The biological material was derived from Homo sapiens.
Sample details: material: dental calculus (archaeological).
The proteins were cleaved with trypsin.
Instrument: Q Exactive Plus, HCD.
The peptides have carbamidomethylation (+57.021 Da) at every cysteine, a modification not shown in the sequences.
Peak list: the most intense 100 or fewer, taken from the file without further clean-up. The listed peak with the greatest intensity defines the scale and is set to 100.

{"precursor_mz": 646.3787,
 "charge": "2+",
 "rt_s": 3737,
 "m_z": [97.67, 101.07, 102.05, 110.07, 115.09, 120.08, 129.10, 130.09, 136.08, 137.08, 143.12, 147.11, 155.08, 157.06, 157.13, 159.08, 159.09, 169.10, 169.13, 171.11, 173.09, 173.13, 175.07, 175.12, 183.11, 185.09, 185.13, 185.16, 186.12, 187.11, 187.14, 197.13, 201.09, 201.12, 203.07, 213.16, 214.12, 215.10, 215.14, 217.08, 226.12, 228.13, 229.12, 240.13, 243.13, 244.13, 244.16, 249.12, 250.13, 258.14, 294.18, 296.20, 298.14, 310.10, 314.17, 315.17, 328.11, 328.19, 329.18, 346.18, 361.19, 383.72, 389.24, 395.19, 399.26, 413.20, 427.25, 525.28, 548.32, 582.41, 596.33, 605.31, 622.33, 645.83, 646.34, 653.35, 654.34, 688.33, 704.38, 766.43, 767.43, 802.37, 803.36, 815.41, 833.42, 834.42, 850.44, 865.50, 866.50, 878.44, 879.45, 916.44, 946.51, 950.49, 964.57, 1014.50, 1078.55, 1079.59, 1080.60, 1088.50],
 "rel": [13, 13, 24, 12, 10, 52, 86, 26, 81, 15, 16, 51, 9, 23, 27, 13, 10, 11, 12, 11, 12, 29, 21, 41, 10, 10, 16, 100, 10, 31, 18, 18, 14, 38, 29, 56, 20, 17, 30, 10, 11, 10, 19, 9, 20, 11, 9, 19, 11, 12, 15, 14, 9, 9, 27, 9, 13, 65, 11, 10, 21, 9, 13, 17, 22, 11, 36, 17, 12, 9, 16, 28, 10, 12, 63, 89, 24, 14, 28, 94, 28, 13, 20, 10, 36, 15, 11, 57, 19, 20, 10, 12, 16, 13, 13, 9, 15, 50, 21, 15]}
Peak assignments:
immonium H: 110.07
y1+: 175.12
a2+: 185.16
b2+: 213.16
VN[Deamidated]V internal: 314.17
b3+: 328.19
y7++: 383.72
a4+: 399.26
b4+: 427.25
y4+: 525.28
y5+: 596.33
y6+: 653.35
y6+ isotope: 654.34
y7+: 766.43
y7+ isotope: 767.43
y8+: 865.50
y8+ isotope: 866.50
y9+: 964.57
y10+: 1079.59
y10+ isotope: 1080.60
Proposed peptide: LVN[Deamidated]VVLGAHNVR
Match probability: 99%
Molecular formula: C57H98N18O16; Cleavages seen: 8 of 11; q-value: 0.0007; Protein match: Myeloblastin (PRTN3, P24158); Order not fixed by the main ion series: L1-V2, H9-V11